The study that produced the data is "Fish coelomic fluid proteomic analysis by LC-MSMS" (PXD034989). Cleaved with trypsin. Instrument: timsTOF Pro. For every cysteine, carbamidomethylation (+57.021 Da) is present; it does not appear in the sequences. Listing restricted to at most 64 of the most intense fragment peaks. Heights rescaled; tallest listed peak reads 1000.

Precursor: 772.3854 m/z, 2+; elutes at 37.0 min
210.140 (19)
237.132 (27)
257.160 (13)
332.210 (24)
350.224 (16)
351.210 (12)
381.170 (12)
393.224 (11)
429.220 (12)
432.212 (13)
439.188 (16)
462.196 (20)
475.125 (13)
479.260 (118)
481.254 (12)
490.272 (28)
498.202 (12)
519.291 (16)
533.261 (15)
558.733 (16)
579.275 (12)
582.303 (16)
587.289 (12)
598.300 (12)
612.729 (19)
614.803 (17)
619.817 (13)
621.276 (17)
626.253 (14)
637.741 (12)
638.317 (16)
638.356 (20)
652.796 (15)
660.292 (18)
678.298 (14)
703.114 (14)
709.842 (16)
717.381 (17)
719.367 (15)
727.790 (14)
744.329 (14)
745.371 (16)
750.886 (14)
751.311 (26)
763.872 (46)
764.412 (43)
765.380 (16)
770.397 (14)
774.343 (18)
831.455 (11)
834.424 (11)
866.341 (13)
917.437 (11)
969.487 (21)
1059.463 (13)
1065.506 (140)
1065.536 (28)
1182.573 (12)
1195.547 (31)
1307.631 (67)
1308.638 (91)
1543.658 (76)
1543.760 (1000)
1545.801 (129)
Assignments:
393.224	y(3) +AFR
490.272	y(4) +P
1065.506	y(9)
533.261	y(9)^2
1307.631	y(11) +LE
237.132	b(2) +HV
350.224	b(3) +L
479.260	b(4) +E
587.289	y(5)-NH3
332.210	b(3)-H2O
763.872	prec-NH3^2
1543.760	prec
1308.638	y(11)+i
What it could be:
1) HVLEPYSNNPAFR [fairly high, 90%]
Molecular formula: C70H102N20O20 | Monoisotopic mass: 1542.7579 Da | Mass error: -1.1 ppm | Observed mass: 1542.756 Da